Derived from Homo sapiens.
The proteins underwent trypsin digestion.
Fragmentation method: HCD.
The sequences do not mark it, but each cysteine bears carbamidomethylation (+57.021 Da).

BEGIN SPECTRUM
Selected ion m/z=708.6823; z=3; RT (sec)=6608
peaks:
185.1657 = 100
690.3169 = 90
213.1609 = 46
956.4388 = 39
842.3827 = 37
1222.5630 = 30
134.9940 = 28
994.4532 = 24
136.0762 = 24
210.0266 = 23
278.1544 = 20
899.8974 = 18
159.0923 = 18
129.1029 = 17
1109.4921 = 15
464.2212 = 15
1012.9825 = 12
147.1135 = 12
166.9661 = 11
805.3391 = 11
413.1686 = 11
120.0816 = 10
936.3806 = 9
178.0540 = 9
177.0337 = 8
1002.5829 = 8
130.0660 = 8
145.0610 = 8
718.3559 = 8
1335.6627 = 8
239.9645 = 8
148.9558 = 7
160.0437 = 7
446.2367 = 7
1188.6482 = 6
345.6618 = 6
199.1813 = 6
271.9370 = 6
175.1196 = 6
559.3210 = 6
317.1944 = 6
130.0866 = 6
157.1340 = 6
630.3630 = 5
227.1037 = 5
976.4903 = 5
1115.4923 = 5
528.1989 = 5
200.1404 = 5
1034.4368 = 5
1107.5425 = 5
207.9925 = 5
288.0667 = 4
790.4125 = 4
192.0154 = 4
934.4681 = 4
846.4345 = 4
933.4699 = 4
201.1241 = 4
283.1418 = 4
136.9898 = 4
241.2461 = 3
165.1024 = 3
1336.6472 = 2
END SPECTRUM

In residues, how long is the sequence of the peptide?
The peptide is 17 residues long.

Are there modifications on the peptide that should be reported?
No, none.

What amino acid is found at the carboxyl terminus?
That is lysine (K).

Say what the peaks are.
y1: 147.1135
y2: 278.1544
y4: 464.2212
y6: 690.3169
y6^2: 345.6618
y7: 805.3391
y8: 936.3806
y13^2: 842.3827
y14^2: 899.8974
y15^2: 956.4388
y16^2: 1012.9825
b2: 213.1609
b9: 1188.6482
y1-H2O: 129.1029
y1-NH3: 130.0866
a2: 185.1657
internal-PE: 227.1037
internal-PEGE: 413.1686
immonium Y: 136.0762
immonium W: 159.0923

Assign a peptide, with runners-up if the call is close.
VLIDIREYWMDPEGEMK (prob. 0.99)

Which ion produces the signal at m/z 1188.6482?
m/z 1188.6482 corresponds to b9, i.e. the first 9 residues (VLIDIREYW), charge 1+.